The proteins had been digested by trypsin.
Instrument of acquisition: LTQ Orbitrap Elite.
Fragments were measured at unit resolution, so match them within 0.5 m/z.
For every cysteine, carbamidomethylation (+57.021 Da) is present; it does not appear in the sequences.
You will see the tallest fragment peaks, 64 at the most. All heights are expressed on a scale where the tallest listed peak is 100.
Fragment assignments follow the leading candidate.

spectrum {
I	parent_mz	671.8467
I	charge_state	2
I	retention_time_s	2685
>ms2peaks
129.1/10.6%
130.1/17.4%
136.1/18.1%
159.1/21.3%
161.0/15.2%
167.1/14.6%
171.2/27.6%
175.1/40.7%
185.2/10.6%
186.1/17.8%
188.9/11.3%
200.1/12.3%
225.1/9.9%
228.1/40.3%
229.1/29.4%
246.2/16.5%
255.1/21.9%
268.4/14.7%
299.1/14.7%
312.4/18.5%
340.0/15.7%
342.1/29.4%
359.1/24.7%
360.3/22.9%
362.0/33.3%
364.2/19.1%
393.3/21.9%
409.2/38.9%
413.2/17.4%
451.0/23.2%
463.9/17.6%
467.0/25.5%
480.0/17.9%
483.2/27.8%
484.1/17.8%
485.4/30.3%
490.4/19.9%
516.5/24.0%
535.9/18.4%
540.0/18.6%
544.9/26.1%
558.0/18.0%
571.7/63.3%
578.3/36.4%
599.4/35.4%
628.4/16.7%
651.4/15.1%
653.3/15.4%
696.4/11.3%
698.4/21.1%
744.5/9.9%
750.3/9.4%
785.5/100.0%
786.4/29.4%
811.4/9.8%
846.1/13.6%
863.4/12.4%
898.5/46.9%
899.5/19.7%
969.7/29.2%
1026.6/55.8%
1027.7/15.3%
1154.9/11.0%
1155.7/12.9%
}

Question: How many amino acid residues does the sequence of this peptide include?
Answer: The peptide is 13 residues long.

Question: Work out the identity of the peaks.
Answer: 785.5 [y6]; 1026.6 [y9]; 898.5 [y7]; 175.1 [y1]; 228.1 [b3-H2O]; 578.3 [y11²⁺]; 599.4 [y4]; 485.4 [y8²⁺]; 786.4 [y6+i]; 969.7 [y8]; 171.2 [b2-H2O]; 393.3 [y6²⁺]; 159.1 [immonium W]; 698.4 [y5]; 899.5 [y7+i]; 312.4 [y2]; 413.2 [y3]; 628.4 [y12²⁺ or b8-NH3]; 246.2 [b3]; 1027.7 [y9+i]; 744.5 [b9]

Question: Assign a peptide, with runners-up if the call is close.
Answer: STGAGALSVWTHR
Confidence: confident, 99%

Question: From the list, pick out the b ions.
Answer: b3 and b9.

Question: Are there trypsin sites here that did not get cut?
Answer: No, none.